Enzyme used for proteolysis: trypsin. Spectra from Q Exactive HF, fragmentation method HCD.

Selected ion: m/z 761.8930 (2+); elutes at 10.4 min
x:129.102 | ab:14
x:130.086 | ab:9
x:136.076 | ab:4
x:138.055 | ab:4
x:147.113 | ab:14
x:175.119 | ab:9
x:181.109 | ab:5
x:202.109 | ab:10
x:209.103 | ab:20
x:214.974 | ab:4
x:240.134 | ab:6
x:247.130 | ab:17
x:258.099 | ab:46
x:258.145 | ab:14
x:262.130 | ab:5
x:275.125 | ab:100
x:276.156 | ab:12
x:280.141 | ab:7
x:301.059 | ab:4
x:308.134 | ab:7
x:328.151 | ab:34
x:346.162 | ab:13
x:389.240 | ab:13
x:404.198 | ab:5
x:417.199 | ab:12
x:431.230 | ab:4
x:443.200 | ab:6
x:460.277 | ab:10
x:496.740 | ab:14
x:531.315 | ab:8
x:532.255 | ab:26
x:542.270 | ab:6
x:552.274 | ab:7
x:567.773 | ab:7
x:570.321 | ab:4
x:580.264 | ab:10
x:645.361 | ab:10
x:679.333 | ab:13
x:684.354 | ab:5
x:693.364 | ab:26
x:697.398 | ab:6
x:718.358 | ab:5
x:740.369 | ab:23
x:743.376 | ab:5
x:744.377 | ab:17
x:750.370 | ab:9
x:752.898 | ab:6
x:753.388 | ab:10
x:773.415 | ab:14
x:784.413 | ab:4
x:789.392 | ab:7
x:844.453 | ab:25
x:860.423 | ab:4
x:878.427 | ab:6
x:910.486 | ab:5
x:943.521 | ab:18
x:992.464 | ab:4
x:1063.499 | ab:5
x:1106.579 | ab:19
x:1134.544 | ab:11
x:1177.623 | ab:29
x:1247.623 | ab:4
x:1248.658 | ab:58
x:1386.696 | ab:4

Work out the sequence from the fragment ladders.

The precursor m/z of 761.8930 at charge 2+ translates to a neutral mass of 1521.771 Da.

Starting from water plus a proton (19.018), the y series reads from the C-terminus:
y1 147.113: +128.095 = K
y2 276.156: +129.043 = E
y3 389.240: +113.084 = L/I
y4 460.277: +71.037 = A
y5 531.315: +71.038 = A
y6 645.361: +114.046 = N
y ion 773.415: +128.054 = possibly Q, or A + G (order not shown)
y ion 844.453: +71.038 = A
y ion 943.521: +99.068 = V
y ion 1106.579: +163.058 = Y
y ion 1177.623: +71.044 = A
y ion 1248.658: +71.035 = A
Beyond the last y ion, up to the whole peptide (MH+): 274.12 = perhaps H + H

b fragments, read from the N-terminus, starting with one proton (1.007):
b2 275.125: +274.118 = perhaps H + H
b3 346.162: +71.037 = A
b4 417.199: +71.037 = A
b5 580.264: +163.065 = Y
b6 679.333: +99.069 = V
b7 750.370: +71.037 = A
b ion 878.427: +128.057 = possibly Q, or A + G (order not shown)
b ion 992.464: +114.037 = N
b ion 1063.499: +71.035 = A
b ion 1134.544: +71.045 = A
b ion 1247.623: +113.079 = L/I
Last b ion to whole peptide (MH+, less water): 257.15 = possibly E + K, or R + T (order not shown)

These steps get as far as (274.118 Da)AAYVA(128.057 Da)NAALEK, leaving the gaps open. I and L are not distinguished.

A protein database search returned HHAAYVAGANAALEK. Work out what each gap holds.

274.118 Da is HH, whose residues add up to 274.118.
128.057 Da is GA, whose residues add up to 128.059.
Its calculated mass is 1521.769 Da, and the precursor gives 1521.771.

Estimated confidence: 99%
Marked peaks: 129.102 y1-H2O; 130.086 y1-NH3; 136.076 imm. Y; 147.113 y1; 181.109 int(HA-CO); 209.103 int(HA); 247.130 a2; 258.145 y2-H2O; 275.125 b2; 276.156 y2; 280.141 int(HAA); 328.151 b3-H2O; 346.162 b3; 389.240 y3; 404.198 b8++; 417.199 b4; 443.200 int(HAAY); 460.277 y4; 496.740 b10++; 531.315 y5; 532.255 b11++; 567.773 b12++; 580.264 b5; 645.361 y6; 679.333 b6; 684.354 y14-H2O++; 693.364 y14++; 750.370 b7; 753.388 parent-NH3++; 773.415 y8; 844.453 y9; 860.423 b9-H2O; 878.427 b9; 943.521 y10; 992.464 b10; 1063.499 b11; 1106.579 y11; 1134.544 b12; 1177.623 y12; 1247.623 b13; 1248.658 y13